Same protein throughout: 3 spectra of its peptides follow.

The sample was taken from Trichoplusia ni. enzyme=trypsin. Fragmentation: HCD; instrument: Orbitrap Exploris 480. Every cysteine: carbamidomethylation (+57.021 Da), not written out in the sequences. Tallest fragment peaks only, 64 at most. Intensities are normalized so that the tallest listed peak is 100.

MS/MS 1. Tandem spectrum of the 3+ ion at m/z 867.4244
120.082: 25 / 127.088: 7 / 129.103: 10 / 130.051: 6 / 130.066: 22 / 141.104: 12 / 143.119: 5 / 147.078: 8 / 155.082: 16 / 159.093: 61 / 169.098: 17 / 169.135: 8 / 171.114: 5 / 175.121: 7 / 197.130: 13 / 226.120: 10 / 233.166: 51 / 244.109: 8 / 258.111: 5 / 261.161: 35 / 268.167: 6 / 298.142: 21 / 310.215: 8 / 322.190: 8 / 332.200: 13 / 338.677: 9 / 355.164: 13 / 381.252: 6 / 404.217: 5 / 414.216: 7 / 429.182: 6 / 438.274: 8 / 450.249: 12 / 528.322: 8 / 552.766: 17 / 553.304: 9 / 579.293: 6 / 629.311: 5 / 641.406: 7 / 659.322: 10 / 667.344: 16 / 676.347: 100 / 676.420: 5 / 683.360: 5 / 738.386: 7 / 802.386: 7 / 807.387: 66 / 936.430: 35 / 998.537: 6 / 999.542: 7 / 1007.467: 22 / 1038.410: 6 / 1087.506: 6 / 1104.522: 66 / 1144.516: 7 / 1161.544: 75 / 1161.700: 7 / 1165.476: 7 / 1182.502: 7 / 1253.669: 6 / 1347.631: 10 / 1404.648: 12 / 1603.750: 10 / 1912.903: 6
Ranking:
1. FIAPVIQDNPTGWGPAEMPEQFR (prob. 99%)
Ion assignments: immonium F (120.082), GP-CO internal (127.088), AP-CO internal (141.104), GP internal (155.082), immonium W (159.093), AP internal (169.098), PV-CO internal (169.135), y1 (175.121), PV internal (197.130), GPA internal (226.120), a2 (233.166), GW internal (244.109), EQ internal (258.111), b2 (261.161), APV internal (268.167), PAE internal (298.142), PVI internal (310.215), y2 (322.190), b3 (332.200), y5++ (338.677), PEQ internal (355.164), IAPV internal (381.252), PAEM internal (429.182), PVIQ internal (438.274), y3 (450.249), b5 (528.322), y9++ (552.766), PVIQD internal (553.304), y4 (579.293), b6 (641.406), y5-NH3 (659.322), PVIQDN internal (667.344), y5 (676.347), y6 (807.387), y7 (936.430), b9 (998.537), y8 (1007.467), y9 (1104.522), y10-NH3 (1144.516), y10 (1161.544), b12 (1253.669), y11 (1347.631), y12 (1404.648)

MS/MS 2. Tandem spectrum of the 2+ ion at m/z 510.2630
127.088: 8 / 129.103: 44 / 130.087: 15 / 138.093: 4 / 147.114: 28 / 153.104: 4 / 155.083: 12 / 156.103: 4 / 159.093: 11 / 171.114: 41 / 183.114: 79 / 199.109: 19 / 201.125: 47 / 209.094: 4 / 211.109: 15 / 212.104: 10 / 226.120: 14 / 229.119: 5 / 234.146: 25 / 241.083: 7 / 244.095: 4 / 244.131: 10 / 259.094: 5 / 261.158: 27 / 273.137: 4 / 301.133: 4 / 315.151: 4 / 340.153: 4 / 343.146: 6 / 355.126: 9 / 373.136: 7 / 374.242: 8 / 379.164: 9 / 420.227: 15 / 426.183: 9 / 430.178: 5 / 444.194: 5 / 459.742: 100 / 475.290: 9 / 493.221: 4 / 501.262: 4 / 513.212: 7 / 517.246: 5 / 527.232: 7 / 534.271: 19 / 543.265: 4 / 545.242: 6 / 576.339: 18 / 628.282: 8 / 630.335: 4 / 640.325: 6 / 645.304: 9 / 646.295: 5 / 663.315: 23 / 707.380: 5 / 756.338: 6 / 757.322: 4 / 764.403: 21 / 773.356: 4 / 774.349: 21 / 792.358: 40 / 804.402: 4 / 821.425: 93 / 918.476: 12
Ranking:
1. TPGGMTTLNK (prob. 99%)
Ion assignments: PG-CO internal (127.088), y1-H2O (129.103), y1-NH3 (130.087), y1 (147.114), PG internal (155.083), a2 (171.114), b2 (199.109), PGG internal (212.104), y2-NH3 (244.131), y2 (261.158), PGGM internal (343.146), y3 (374.242), b5-H2O (426.183), b5 (444.194), y9++ (459.742), y4 (475.290), precursor-H2O++ (501.262), a6 (517.246), b6-H2O (527.232), b6 (545.242), y5 (576.339), b7-H2O (628.282), b7 (646.295), y6 (707.380), y7 (764.403), y8-NH3 (804.402), y8 (821.425), y9 (918.476)

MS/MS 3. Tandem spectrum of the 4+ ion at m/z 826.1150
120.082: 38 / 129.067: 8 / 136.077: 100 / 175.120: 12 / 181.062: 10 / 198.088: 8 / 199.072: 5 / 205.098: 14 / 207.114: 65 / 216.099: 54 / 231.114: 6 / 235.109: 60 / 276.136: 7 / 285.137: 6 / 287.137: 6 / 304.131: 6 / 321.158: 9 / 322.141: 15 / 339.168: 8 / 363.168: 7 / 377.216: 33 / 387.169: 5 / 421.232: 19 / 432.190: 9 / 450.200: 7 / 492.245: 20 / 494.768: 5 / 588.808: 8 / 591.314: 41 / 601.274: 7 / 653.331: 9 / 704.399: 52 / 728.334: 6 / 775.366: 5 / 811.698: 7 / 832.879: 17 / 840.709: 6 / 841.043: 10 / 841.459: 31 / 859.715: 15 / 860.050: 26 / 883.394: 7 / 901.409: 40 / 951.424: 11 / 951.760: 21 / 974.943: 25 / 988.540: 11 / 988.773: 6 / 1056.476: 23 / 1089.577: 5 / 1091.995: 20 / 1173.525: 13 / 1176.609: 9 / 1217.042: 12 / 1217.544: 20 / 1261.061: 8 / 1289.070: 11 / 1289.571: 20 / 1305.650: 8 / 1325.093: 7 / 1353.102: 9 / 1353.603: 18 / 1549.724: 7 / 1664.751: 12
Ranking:
1. YASQFGAGSSYAYFHDEDESTFHLVDTTR (prob. 99%)
Ion assignments: immonium F (120.082), GA internal (129.067), immonium Y (136.077), y1 (175.120), SQ-H2O internal (198.088), FG internal (205.098), a2 (207.114), SQ internal (216.099), b2 (235.109), QF internal (276.136), FH internal (285.137), ASQ internal (287.137), b3-H2O (304.131), b3 (322.141), SQF internal (363.168), y3 (377.216), y7++ (421.232), b4-H2O (432.190), b4 (450.200), y4 (492.245), y8++ (494.768), y10++ (588.808), y5 (591.314), y15+++ (601.274), y11++ (653.331), y6 (704.399), y18+++ (728.334), y13++ (775.366), y20+++ (811.698), y14++ (832.879), y21+++ (840.709), y21+++ isotope (841.043), y7 (841.459), y22+++ (859.715), y22+++ isotope (860.050), y23+++ (883.394), y15++ (901.409), y25+++ (951.424), y25+++ isotope (951.760), y16++ (974.943), y17++ (1056.476), y9 (1089.577), y18++ (1091.995), y19++ (1173.525), y10 (1176.609), y20++ (1217.042), y20++ isotope (1217.544), y22++ (1289.070), y22++ isotope (1289.571), y11 (1305.650), y24++ (1353.102), y24++ isotope (1353.603), y13 (1549.724), y14 (1664.751)

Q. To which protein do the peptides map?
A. Eukaryotic translation initiation factor 3 subunit D (LOC113492047, A0A7E5VA16).

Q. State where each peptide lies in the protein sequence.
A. FIAPVIQDNPTGWGPAEMPEQFR (14-36), YASQFGAGSSYAYFHDEDESTFHLVDTTR (67-95), TPGGMTTLNK (119-128).

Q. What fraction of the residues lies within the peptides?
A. 62/553 residues (11%).